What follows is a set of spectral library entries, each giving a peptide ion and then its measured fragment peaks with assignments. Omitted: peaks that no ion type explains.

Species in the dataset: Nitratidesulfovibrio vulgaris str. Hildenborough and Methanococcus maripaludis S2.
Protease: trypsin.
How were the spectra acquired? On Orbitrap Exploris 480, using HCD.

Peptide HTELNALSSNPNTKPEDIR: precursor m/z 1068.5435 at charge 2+
110.07, 16 (Imm-H) / 175.12, 12 (y1) / 239.11, 21 (b2) / 288.20, 100 (y2) / 368.16, 13 (b3) / 403.23, 7 (y3) / 453.25, 5 (a4) / 463.23, 4 (b4-H2O) /
481.24, 16 (b4) / 595.29, 18 (b5) / 629.33, 74 (y5) / 648.32, 5 (b6-H2O) / 649.30, 4 (b6-NH3) / 666.32, 24 (b6) / 751.41, 6 (a7) / 757.42, 12 (y6) /
761.39, 6 (b7-H2O) / 762.39, 5 (b7-NH3) / 779.41, 25 (b7) / 848.43, 5 (b8-H2O) / 858.46, 6 (y7) / 866.44, 10 (b8) / 884.98, 4 (y16(2+)) / 935.46, 5 (b9-H2O) /
949.50, 9 (y17(2+)) / 953.47, 6 (b9) / 1000.02, 12 (y18(2+)) / 1049.50, 9 (b10-H2O) / 1050.51, 11 (b10-H2O isotope) / 1052.55, 4 (y9-NH3) / 1059.55, 49 (precursor-H2O(2+)) / 1060.04, 93 (precursor-NH3(2+)) /
1183.61, 13 (y10) / 1270.64, 17 (y11) / 1357.68, 33 (y12) / 1379.67, 4 (b13) / 1470.76, 15 (y13) / 1490.73, 4 (b14-NH3) / 1507.75, 17 (b14) / 1541.78, 11 (y14) /
1655.85, 8 (y15) / 1768.95, 5 (y16) / 1848.88, 14 (b17)
Est. probability: 0.99

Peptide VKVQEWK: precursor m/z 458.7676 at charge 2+
129.10, 100 (y1-H2O) / 130.09, 6 (y1-NH3) / 147.11, 11 (y1) / 159.09, 3 (Imm-W) / 211.15, 3 (b2-NH3) / 228.14, 4 (int. VQ) / 228.17, 10 (b2) / 258.11, 2 (int. QE) /
309.23, 2 (b3-H2O) / 315.18, 2 (y2-H2O) / 316.17, 2 (y2-NH3) / 327.24, 4 (b3) / 333.19, 25 (y2) / 357.18, 8 (int. VQE) / 400.72, 11 (y6-NH3(2+)) / 409.23, 42 (y6(2+)) /
450.26, 3 (precursor-NH3(2+)) / 462.24, 8 (y3) / 485.27, 4 (int. KVQE) / 543.26, 3 (int. VQEW) / 572.29, 5 (y4-H2O) / 573.27, 8 (y4-NH3) / 584.34, 3 (b5) / 590.30, 15 (y4) /
671.36, 5 (y5-H2O) / 689.36, 87 (y5) / 742.42, 2 (a6) / 770.42, 2 (b6) / 817.46, 22 (y6)
Est. probability: 0.99

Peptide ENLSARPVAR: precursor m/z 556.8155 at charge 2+
102.06, 9 (a1) / 112.09, 10 (Imm-R-NH3) / 158.09, 11 (y1-NH3) / 175.12, 100 (y1) / 216.10, 5 (a2) / 226.08, 25 (b2-H2O) / 229.13, 9 (y2-NH3) / 244.09, 55 (b2) /
246.16, 13 (y2) / 335.21, 5 (y6(2+)) / 339.17, 10 (b3-H2O) / 357.18, 12 (b3) / 378.73, 12 (y7(2+)) / 425.25, 5 (y4-NH3) / 426.20, 7 (b4-H2O) / 426.76, 6 (y8-NH3(2+)) /
435.27, 13 (y8(2+)) / 442.28, 69 (y4) / 483.29, 5 (y9-H2O(2+)) / 483.78, 12 (y9-NH3(2+)) / 492.29, 96 (y9(2+)) / 581.35, 22 (y5-NH3) / 652.39, 51 (y6-NH3) / 671.35, 22 (b6) /
739.43, 99 (y7-NH3) / 756.45, 8 (y7) / 849.46, 7 (b8-H2O) / 852.51, 28 (y8-NH3) / 867.47, 7 (b8) / 910.52, 27 (a9) / 938.51, 57 (b9)
Est. probability: 0.99

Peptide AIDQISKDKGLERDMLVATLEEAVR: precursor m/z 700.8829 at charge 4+
102.06, 6 (Imm-E) / 157.13, 65 (a2) / 175.12, 14 (y1) / 185.13, 20 (b2) / 187.14, 11 (int. TL-CO) / 215.14, 9 (int. TL) / 244.09, 9 (int. DQ) / 274.19, 7 (y2) /
300.16, 6 (b3) / 345.23, 17 (y3) / 358.70, 7 (y6(2+)) / 428.22, 8 (b4) / 474.27, 41 (y4) / 567.63, 5 (b15(3+)) / 585.30, 8 (y5-H2O) / 603.31, 100 (y5) /
638.35, 9 (b17(3+)) / 662.03, 5 (b18(3+)) / 695.71, 5 (b19(3+)) / 696.38, 13 (precursor-H2O(4+)) / 696.63, 14 (precursor-NH3(4+)) / 716.40, 43 (y6) / 754.08, 5 (y20(3+)) / 791.77, 6 (y21(3+)) /
817.44, 39 (y7) / 834.46, 6 (y22(3+)) / 850.94, 13 (b15(2+)) / 870.47, 5 (y8-H2O) / 871.46, 7 (b8) / 872.80, 52 (y23(3+)) / 888.48, 30 (y8) / 901.48, 16 (y16(2+)) /
907.48, 47 (b16(2+)) / 957.02, 40 (b17(2+)) / 965.53, 5 (y17(2+)) / 987.55, 6 (y9) / 992.54, 39 (b18(2+)) / 1034.06, 26 (b19-H2O(2+)) / 1043.06, 28 (b19(2+)) / 1130.60, 8 (y20(2+))
Est. probability: 0.99